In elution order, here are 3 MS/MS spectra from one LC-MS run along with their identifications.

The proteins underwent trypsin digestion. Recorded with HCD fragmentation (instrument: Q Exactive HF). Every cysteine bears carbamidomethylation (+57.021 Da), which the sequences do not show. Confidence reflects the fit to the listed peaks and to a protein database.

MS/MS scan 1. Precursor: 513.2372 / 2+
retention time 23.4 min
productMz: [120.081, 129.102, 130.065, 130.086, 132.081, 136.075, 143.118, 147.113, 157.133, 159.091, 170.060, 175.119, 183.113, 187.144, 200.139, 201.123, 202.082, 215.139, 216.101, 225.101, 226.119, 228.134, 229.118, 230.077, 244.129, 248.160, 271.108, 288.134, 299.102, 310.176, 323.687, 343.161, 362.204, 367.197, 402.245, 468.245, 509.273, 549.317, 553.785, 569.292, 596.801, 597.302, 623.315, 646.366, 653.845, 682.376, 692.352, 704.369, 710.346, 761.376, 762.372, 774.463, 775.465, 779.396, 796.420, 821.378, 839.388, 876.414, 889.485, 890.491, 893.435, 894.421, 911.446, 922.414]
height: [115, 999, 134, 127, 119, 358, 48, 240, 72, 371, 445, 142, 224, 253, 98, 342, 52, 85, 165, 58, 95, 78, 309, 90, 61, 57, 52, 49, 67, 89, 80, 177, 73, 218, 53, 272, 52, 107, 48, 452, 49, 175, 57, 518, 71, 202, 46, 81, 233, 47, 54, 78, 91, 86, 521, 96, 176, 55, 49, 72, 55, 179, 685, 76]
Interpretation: WESNFNTK 0.99
Chemical formula: C46H64N12O15 | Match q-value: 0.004
Peak assignments: 120.081: imm. F, 129.102: y1-H2O, 130.086: y1-NH3, 147.113: y1, 159.091: imm. W, 248.160: y2, 288.134: a2, 362.204: y3, 509.273: y4, 623.315: y5, 710.346: y6, 821.378: y7-H2O, 839.388: y7
Further peaks fit a co-eluting peptide: KTISSEDKPFNLR (3+, m/z 512.28): 175.119: y1, 402.245: y3, 549.317: y4, 646.366: y5, 774.463: y6, 889.485: y7

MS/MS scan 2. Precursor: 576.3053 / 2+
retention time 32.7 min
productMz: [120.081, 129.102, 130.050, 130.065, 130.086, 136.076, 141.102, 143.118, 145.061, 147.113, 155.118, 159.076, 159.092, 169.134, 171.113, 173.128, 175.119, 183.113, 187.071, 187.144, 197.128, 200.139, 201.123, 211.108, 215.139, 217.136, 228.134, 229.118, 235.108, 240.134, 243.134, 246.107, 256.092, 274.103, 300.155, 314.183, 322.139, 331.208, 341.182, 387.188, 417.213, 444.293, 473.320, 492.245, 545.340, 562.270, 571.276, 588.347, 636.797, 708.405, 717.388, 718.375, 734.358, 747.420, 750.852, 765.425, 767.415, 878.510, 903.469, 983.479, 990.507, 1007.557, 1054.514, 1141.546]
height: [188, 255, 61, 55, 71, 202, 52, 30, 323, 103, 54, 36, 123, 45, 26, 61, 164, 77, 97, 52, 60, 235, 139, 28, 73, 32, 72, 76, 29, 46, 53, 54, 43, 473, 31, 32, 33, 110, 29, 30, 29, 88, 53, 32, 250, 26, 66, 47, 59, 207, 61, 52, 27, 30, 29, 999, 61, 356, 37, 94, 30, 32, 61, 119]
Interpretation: SGELGYTIGVR 0.99
Chemical formula: C50H82N14O17 | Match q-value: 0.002
Peak assignments: 136.076: imm. Y, 143.118: int LG-CO, 145.061: b2, 159.076: int GE-CO, 171.113: int LG, 175.119: y1, 187.071: int GE, 187.144: int TI-CO, 197.128: int TI-H2O, 215.139: int TI, 243.134: int EL, 246.107: a3, 256.092: b3-H2O, 274.103: b3, 300.155: int GEL, 314.183: y3-NH3, 322.139: int GYT, 331.208: y3, 387.188: b4, 444.293: y4, 545.340: y5, 708.405: y6, 747.420: y7-H2O, 765.425: y7, 878.510: y8, 1007.557: y9

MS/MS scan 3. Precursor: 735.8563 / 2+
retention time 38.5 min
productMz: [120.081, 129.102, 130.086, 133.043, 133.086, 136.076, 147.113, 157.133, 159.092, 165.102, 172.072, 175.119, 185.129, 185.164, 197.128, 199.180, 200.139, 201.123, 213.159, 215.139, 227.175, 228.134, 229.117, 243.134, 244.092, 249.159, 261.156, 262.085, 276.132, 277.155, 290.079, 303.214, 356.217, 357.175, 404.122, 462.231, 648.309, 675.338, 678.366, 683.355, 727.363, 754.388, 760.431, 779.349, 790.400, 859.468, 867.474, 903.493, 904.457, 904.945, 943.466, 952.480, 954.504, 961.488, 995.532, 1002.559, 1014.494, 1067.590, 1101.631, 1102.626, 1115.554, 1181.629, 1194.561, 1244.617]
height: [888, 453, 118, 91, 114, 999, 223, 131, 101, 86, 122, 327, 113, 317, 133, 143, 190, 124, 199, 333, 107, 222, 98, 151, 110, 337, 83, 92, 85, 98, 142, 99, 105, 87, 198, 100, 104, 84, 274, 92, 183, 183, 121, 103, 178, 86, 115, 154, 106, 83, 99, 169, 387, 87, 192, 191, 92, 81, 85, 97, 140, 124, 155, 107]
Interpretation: CENISIAYTFPR 0.95
Chemical formula: C65H99N17O20S | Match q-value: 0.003
Peak assignments: 120.081: imm. F, 133.043: a1, 136.076: imm. Y, 175.119: y1, 262.085: a2, 290.079: b2, 357.175: int ENI, 404.122: b3, 683.355: y5, 754.388: y6, 867.474: y7, 954.504: y8, 1067.590: y9, 1181.629: y10